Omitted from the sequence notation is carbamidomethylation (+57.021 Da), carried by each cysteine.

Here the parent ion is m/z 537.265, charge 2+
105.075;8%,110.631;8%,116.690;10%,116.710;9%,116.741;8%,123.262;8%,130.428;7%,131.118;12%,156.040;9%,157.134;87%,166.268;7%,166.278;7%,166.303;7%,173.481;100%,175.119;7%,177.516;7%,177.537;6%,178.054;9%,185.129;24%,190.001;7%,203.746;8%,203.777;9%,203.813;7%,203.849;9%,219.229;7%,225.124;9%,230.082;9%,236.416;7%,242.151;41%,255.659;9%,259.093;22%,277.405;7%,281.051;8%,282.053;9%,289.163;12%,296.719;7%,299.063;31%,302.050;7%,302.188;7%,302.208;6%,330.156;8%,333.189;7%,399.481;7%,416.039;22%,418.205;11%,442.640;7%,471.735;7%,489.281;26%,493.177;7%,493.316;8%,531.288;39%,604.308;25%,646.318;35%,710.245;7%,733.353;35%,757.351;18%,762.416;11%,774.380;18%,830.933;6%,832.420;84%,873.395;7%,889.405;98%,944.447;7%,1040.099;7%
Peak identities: 175.119 y1+, 289.163 y2+, 418.205 y3+, 531.288 y4+, 646.318 y5+, 774.380 y6+, 889.405 y7+, 185.129 b2+, 757.351 y6-NH3+, 157.134 a2+
Shortlist:
1. ALDQDIENR 99%
Intensity explained: 32%; Bond coverage: 7 of 8; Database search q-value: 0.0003; Protein's organism: Nitratidesulfovibrio vulgaris; Order not shown by the fragments: A1-L2

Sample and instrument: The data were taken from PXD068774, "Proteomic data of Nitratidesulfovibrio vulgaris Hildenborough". organism=Nitratidesulfovibrio vulgaris str. Hildenborough. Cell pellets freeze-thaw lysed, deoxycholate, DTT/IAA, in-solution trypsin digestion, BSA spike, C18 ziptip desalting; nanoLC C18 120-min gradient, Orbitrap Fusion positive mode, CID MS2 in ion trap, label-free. The sample: strain: Hildenborough DSM 644; material: whole cell pellet; treatment: no sulfamethoxazole; dose: 0 µM; medium: hydrogen, acetate, sulfate; time: day 31, late stationary phase; extract: tryptic digest of crude extract. Protease: trypsin. Mass spectrometer: Orbitrap Fusion. Fragmentation method: HCD.